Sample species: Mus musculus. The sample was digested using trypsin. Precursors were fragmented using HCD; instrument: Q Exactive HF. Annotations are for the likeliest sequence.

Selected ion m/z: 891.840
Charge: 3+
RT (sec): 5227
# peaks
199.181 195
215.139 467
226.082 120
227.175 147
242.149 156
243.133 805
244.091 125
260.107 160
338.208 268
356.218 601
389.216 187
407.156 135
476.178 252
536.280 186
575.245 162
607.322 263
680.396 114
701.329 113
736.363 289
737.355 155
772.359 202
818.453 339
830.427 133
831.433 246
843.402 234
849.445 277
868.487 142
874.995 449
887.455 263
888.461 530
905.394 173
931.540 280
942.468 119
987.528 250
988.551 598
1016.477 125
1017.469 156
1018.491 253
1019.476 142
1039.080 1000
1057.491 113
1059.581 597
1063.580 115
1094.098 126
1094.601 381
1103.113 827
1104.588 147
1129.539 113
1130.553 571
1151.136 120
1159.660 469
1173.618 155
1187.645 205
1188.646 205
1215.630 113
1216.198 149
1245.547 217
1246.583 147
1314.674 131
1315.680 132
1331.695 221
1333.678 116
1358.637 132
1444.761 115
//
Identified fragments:
m/z 1039.08: y18++
m/z 1103.11: y19++
m/z 243.13: b2+
m/z 356.22: b3+
m/z 988.55: y17++
m/z 1159.66: y20++
m/z 215.14: a2+
m/z 875.00: y15++
m/z 1094.60: y19-NH3++
m/z 818.45: y14++
m/z 931.54: y16++
m/z 338.21: b3-H2O+
m/z 199.18: int(LL-CO)
m/z 242.15: int(LQ)
m/z 1216.20: y21++
m/z 227.18: int(LL)
m/z 1094.10: y19-H2O++
m/z 1151.14: y20-NH3++
m/z 680.40: b6-H2O+
Sequence: ELLLQTNLINYVTSIRPNIFVGR (90%)
Modified residues: none; Chemical formula: C122H201N33O34; Cleavages seen: 8 of 22; Protein match: Ryanodine receptor 1 (Ryr1, E9PZQ0); Location: 631-653; Organism: Mus musculus
Probably mixed in: TAIQAAGYPDKVVIGMDVAASEFYR (3+, m/z 891.45): y5+ 701.33, y6+ 772.36, y7+ 843.40, y8+ 942.47, y9+ 1057.49, y12+ 1358.64